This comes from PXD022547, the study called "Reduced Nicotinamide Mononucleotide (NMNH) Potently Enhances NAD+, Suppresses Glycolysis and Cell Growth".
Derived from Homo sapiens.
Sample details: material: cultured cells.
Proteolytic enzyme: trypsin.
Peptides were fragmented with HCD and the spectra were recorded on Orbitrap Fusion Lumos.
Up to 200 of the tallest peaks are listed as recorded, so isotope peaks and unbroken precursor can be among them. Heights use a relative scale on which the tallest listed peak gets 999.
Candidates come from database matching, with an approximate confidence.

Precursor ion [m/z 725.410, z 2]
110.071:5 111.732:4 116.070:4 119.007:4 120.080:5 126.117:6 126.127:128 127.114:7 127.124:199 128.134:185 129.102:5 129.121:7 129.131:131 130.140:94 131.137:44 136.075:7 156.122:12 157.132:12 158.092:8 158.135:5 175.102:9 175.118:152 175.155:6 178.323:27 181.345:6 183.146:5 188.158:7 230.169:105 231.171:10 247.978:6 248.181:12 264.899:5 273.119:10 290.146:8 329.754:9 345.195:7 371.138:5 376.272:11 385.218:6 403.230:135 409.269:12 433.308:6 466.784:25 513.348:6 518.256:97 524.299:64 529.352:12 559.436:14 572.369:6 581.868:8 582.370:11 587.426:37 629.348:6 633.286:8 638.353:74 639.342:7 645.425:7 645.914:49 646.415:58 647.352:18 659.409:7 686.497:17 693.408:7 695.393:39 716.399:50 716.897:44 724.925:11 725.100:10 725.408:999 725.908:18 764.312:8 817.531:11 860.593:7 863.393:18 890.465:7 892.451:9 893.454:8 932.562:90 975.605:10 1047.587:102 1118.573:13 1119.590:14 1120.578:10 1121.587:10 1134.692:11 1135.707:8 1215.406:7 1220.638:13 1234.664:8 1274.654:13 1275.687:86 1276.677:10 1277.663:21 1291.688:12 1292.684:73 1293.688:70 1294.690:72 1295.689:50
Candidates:
- [TMT6plex]-K[TMT6plex]VMDDLDR	99%
PTMs: a TMT 6/10/11-plex tag on the N-terminus and a TMT 6/10/11-plex tag on K1 | Formula: C56[13C]8H110N14[15N]2O19S | Calculated monoisotopic mass: 1448.8063 Da | Intensity explained: 76% | Backbone bonds with an ion: 7 of 7 | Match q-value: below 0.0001 | Taxon: Homo sapiens | Residues whose order the peaks leave open: none
Assignments: 175.12 y1, 290.15 y2, 403.23 y3, 518.26 y4, 633.29 y5, 764.31 y6, 863.39 y7, 587.43 b1, 686.50 b2, 817.53 b3, 932.56 b4, 466.78 b4++, 1047.59 b5, 524.30 b5++, 1275.69 b7, 638.35 b7++, 158.09 y1-NH3, 273.12 y2-NH3, 385.22 y3-H2O, 629.35 b7-H2O++, 559.44 a1, 716.40 parent-H2O++, 725.41 parent++, 230.17 cleaved tag, 126.12 tag reporter, 126.13 tag reporter, 127.12 tag reporter, 128.13 tag reporter, 129.13 tag reporter, 130.14 tag reporter, 131.14 tag reporter, 231.17 cleaved tag isotope, 716.90 parent-H2O++ isotope, 725.91 parent++ isotope